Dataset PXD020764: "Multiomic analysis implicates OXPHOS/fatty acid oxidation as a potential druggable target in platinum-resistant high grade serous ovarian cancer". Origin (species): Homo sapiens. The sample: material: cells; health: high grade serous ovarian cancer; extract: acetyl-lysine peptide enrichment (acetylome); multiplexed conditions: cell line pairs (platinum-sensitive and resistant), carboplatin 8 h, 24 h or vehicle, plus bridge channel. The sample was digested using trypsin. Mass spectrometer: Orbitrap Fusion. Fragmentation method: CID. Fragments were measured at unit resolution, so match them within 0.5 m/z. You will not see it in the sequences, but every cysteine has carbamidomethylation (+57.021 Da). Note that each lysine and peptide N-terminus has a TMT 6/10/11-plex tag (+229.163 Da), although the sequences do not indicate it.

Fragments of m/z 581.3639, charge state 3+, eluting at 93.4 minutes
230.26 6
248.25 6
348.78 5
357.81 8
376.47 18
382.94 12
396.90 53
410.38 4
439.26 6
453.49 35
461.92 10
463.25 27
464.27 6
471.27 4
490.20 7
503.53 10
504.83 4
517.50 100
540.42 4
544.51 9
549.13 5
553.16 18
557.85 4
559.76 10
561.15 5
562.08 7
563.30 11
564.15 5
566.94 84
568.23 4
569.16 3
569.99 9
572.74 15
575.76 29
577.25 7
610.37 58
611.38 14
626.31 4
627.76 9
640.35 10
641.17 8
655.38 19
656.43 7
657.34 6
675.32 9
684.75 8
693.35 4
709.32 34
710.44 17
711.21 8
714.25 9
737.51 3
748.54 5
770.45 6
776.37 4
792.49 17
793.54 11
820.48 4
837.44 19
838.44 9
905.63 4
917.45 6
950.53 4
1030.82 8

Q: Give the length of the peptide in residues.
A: 11 residues in total.

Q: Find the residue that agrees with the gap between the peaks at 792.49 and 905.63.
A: Here the gap is 113.14, a match for leucine or isoleucine (L/I) with its residue mass of 113.08.

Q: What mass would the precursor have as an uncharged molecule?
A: By the relation M = (m/z − 1.00728) × 3, M is 1741.070 Da.

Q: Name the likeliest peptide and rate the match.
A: QLIAHLQVFSK, 0.99

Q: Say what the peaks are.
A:
396.90: b5(2+)
453.49: b6(2+)
463.25: y2
464.27: y2+i
471.27: b2
517.50: b7(2+)
544.51: y7(2+)
557.85: b8-H2O(2+)
566.94: b8(2+)
610.37: y3
611.38: y3+i
640.35: b9(2+)
655.38: b4
656.43: b4+i
675.32: b10-NH3(2+) or b10-H2O(2+)
709.32: y4
710.44: y4+i
792.49: b5
793.54: b5+i
837.44: y5
838.44: y5+i
905.63: b6
950.53: y6

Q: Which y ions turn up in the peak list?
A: y2, y3, y4, y5, y6 and y7.